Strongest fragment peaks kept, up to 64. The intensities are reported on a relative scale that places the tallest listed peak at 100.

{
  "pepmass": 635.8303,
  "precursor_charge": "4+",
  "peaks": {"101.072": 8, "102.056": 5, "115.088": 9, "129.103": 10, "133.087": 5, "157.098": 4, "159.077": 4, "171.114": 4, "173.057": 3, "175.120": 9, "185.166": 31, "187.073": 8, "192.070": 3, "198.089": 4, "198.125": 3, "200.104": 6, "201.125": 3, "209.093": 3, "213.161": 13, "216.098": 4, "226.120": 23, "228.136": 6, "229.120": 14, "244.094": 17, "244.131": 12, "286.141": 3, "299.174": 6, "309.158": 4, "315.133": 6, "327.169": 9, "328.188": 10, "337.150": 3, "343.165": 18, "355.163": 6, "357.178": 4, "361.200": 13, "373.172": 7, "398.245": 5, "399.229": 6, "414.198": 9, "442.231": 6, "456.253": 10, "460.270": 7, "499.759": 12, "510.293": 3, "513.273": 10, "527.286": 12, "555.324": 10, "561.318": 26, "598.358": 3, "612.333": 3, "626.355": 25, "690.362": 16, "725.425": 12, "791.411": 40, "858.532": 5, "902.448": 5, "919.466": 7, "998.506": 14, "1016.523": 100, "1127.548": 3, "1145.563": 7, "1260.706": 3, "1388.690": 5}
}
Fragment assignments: y8 1016.523, y6 791.411, a2 185.166, y4 561.318, b7 626.355, int. PQ 226.120, int. DGAV 343.165, int. DGA 244.094, y5 690.362, int. LD 229.120, y8-H2O 998.506, b2 213.161, y2 361.200, b8 725.425, y8-H2O(2+) 499.759, int. SGV 244.131, int. GV-CO 129.103, b3 328.188, b5 456.253, b6 555.324, y1 175.120, int. PQT 327.169, immonium Q 101.072, int. DA 187.073, y9 1145.563, int. SGVE 373.172, y3 460.270, y7 919.466, int. GAVA 299.174, int. EPQ 355.163, int. AQ 200.104, int. DAQ 315.133, int. GAV 228.136, int. AVLD 399.229, immonium E 102.056, y7-NH3 902.448, y12 1388.690, int. PQT-H2O 309.158, int. AV 171.114, int. DA-CO 159.077, int. LDGA 357.178, int. GV 157.098, int. QS 216.098, int. QS-H2O 198.089, int. DG 173.057, int. PQ-CO 198.125, int. TV 201.125, int. LDG 286.141, y9-H2O 1127.548, a7 598.358
Sequences that fit:
1. VLDGAVAVLDAQSGVEPQTETVWR [firm, 99%]
Elemental formula: C111H178N30O38 | Calculated monoisotopic mass: 2539.2918 Da | Mass error: +0.1 ppm | Bonds covered: 16 of 23 | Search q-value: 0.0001 | Protein: Elongation factor G (fusA, P80868) | Protein positions: 98-121 | Neutral mass: 2539.292 Da

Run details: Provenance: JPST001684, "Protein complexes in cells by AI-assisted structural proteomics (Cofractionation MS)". Source organism: Bacillus subtilis subsp. subtilis str. 168. Recorded for this sample: strain: 168. Protein digestion was performed with trypsin. MS instrument: Q Exactive.